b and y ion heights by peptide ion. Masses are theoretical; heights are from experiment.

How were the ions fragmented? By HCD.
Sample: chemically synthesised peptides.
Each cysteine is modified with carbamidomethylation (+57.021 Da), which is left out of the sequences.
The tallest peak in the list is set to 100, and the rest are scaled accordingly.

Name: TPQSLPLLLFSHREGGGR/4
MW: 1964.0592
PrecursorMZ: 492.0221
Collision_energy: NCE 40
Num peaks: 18
175.119 31 y1
199.108 8 b2
285.811 5 y8+++
289.162 5 y3
316.167 3 y6++
346.183 12 y4
384.697 10 y7++
414.198 10 b4
428.213 35 y8++
475.226 15 y5
480.269 6 y13+++
501.747 100 y9++
527.282 28 b5
558.289 80 y10++
614.831 62 y11++
671.373 16 y12++
719.899 15 y13++
737.419 11 b7

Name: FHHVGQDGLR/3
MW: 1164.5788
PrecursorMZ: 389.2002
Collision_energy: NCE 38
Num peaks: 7
175.119 83 y1
285.135 33 b2
345.224 100 y3
422.194 65 b3
460.251 25 y4
645.331 37 y6
744.400 20 y7

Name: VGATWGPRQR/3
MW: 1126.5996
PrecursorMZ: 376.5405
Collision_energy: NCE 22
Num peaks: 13
152.092 1 y2++
157.097 4 b2
175.119 1 y1
228.134 1 b3
278.669 1 y4++
303.178 1 y2
307.180 1 y5++
400.220 2 y6++
450.744 8 y7++
477.251 1 b9++
486.262 20 y8++
514.773 100 y9++
613.353 1 y5

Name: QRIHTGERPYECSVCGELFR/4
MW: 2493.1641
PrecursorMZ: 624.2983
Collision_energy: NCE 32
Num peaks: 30
175.119 9 y1
268.159 4 b4++
285.167 2 b2
318.682 3 b5++
322.187 8 y2
391.187 17 y6++
398.251 1 b3
411.714 1 b7++
435.271 15 y3
440.721 2 y7++
456.565 5 b11+++
489.765 2 b8++
509.909 13 b12+++
535.310 5 b4
538.920 6 b13+++
564.314 9 y4
621.336 57 y5
684.344 18 b11++
737.342 1 y18+++
764.360 18 b12++
781.366 100 y6
807.876 41 b13++
822.422 2 b7
857.410 22 b14++
880.435 13 y7
929.914 4 y15++
965.936 1 b16++
967.467 4 y8
980.438 3 y16++
1030.457 2 b17++

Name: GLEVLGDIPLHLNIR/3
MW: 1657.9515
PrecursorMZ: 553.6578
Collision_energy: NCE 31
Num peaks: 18
171.113 52 b2
175.119 5 y1
300.155 51 b3
326.698 7 y5++
399.224 31 b4
431.767 97 y7++
488.309 46 y8++
512.308 9 b5
515.330 12 y4
545.822 14 y9++
574.333 76 y10++
630.875 75 y11++
652.389 24 y5
680.409 32 y12++
744.930 18 y13++
765.473 12 y6
862.526 100 y7
1147.658 7 y10

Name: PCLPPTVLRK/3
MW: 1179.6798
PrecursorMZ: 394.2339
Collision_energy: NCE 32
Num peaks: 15
147.113 48 y1
208.653 5 y3++
258.091 49 b2
258.187 3 y4++
303.214 6 y2
357.237 16 y6++
371.175 100 b3
405.763 37 y7++
416.298 60 y3
468.228 63 b4
515.366 62 y4
616.414 51 y5
666.328 7 b6
713.467 36 y6
810.520 23 y7

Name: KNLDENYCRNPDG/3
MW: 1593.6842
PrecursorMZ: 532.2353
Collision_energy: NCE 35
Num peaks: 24
191.066 8 y2
236.132 2 b4++
243.145 17 b2
288.119 83 y3
300.653 3 b5++
356.229 28 b3
357.674 3 b6++
359.650 3 y6++
402.162 5 y4
439.206 9 b7++
441.182 9 y7++
471.256 51 b4
558.263 36 y5
597.272 22 b9++
600.299 34 b5
654.294 100 b10++
702.820 2 b11++
714.342 47 b6
718.294 65 y6
760.333 8 b12++
877.405 8 b7
881.357 13 y7
995.400 1 y8
1037.436 2 b8

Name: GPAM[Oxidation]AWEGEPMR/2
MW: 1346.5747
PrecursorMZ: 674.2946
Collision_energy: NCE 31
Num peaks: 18
155.081 43 b2
175.119 53 y1
226.119 50 b3
373.154 23 b4
403.212 66 y3
444.191 13 b5
532.255 6 y4
561.739 4 y9++
589.276 74 y5
630.270 5 b6
645.784 9 y11++
718.319 66 y6
759.313 5 b7
904.398 100 y7
945.377 3 b9
975.435 94 y8
1122.471 17 y9
1193.508 17 y10